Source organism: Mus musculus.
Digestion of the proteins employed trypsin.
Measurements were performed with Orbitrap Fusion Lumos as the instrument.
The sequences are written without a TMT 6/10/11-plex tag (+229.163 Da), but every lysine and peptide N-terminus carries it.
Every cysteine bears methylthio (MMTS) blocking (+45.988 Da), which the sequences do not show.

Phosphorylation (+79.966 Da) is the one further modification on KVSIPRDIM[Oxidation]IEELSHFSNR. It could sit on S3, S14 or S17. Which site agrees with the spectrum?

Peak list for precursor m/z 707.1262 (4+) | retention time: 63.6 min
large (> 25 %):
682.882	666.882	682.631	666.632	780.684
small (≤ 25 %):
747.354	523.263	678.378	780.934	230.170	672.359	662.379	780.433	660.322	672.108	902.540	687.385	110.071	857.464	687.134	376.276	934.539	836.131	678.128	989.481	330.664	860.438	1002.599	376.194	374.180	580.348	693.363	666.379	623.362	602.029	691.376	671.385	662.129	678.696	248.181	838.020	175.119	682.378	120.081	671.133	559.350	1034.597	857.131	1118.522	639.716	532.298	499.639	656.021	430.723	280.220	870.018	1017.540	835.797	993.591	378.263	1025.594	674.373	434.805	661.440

y6 at 747.354, y7 at 860.438 and y8 at 989.481 can be explained by S3 but not by S14. y4 at 523.263, y5 at 660.322 and y6 at 747.354: consistent with S3, not with S17. Localized to S3: KVS[Phospho]IPRDIM[Oxidation]IEELSHFSNR.

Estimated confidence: 0.99
Annotation:
682.882	prec-H3PO4^4+i
682.631	prec-H3PO4^4
747.354	y6
523.263	y4
230.170	intact tag
660.322	y5
110.071	imm(H)
934.539	b12-H3PO4^2
989.481	y8
330.664	y5^2
860.438	y7
376.194	y3
374.180	y6^2
175.119	y1
120.081	imm(F)
1034.597	b14-H3PO4^2
1118.522	y9
532.298	b9^3
656.021	b12^3
430.723	y7^2
870.018	b11-H3PO4^2
378.263	b3-H3PO4^2
434.805	b4-H3PO4^2